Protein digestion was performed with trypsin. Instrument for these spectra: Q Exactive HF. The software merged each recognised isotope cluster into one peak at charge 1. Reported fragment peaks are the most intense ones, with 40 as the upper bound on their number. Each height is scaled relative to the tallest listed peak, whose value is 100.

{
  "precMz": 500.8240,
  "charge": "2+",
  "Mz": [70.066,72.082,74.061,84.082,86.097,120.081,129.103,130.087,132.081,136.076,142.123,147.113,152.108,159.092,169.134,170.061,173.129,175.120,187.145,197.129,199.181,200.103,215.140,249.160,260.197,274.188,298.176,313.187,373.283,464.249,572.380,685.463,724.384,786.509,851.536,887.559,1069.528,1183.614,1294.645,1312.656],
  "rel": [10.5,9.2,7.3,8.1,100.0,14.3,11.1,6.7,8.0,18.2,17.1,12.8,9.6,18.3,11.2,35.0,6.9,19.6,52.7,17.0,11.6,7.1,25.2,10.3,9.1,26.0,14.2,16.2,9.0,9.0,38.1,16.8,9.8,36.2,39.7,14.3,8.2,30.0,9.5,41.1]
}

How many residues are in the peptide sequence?
Peptide length = 9 residues.

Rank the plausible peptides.
LTTIAQLLK
Estimated confidence: 0.99
Next best: -

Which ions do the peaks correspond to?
{"74.061": "immonium T", "84.082": "immonium K-NH3", "86.097": "immonium L/I", "129.103": "y1-H2O", "130.087": "y1-NH3", "147.113": "y1", "187.145": "a2", "197.129": "b2-H2O", "200.103": "int AQ", "215.140": "b2", "260.197": "y2", "298.176": "b3-H2O", "313.187": "int IAQ", "373.283": "y3", "572.380": "y5", "685.463": "y6", "786.509": "y7", "887.559": "y8"}